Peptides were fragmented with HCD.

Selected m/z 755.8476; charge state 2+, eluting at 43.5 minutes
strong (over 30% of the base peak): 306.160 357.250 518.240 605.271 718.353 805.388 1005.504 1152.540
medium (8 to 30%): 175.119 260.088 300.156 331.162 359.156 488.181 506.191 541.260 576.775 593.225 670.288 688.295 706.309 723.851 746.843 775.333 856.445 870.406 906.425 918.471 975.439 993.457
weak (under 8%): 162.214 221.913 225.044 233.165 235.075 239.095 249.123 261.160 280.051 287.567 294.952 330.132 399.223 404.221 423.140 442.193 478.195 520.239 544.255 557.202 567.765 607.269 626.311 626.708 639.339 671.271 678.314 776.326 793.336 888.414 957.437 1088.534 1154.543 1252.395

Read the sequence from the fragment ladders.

Precursor: m/z 755.8476; charge: 2+; neutral mass: 1509.681 Da.

Start at 19.018 (water plus a proton) and follow the y series from the C-terminus:
y1 175.119: +156.101 = R
y2 306.160: +131.041 = M
y4 518.240: +212.080 = tentatively D + P, order unknown
y5 605.271: +87.031 = S
y6 718.353: +113.082 = L/I
y7 805.388: +87.035 = S
y8 918.471: +113.083 = L/I
y9 1005.504: +87.033 = S
y10 1152.540: +147.036 = M(+15.99)
Interval from the last y ion to the full peptide (MH+): 358.15 = an open gap

b fragments, read from the N-terminus, starting with one proton (1.007):
b 260.088: +259.081 = tentatively C(+57.02) + V, or M + Q, order unknown
b 359.156: +99.068 = V
b 506.191: +147.035 = M(+15.99)
b 593.225: +87.034 = S
b 706.309: +113.084 = L/I
b 793.336: +87.027 = S
b 906.425: +113.089 = L/I
b 993.457: +87.032 = S

Putting the steps together: [259.081 Da]VM[Oxidation]SLSLS[212.080 Da]MR. This is not a full sequence. L stands for leucine or isoleucine, which have the same mass.

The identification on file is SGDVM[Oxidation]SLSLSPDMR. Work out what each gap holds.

The gap of 259.081 is SGD, calculated 259.080.
The gap of 212.080 is PD, calculated 212.080.
Peptide mass: 1509.680 Da (calculated).

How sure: 0.99
Annotation: y7 805.388; y5 605.271; y4 518.240; y9 1005.504; y2 306.160; y10 1152.540; y6 718.353; b7 706.309; b7-H2O 688.295; y8 918.471; b5 506.191; b3 260.088; p-H2O^2 746.843; b4 359.156; b10 993.457; a4 331.162; y10^2 576.775; b9 906.425; b6 593.225; p-CH4SO^2 723.851; b8-H2O 775.333; b10-H2O 975.439; y1 175.119; b5-H2O 488.181; b9-H2O 888.414; y11^2 626.311; b8 793.336; b5-CH4SO 442.193; y10-CH4SO 1088.534; y10-H2O^2 567.765; a7 678.314; a5 478.195; internal M[Oxidation]S 235.075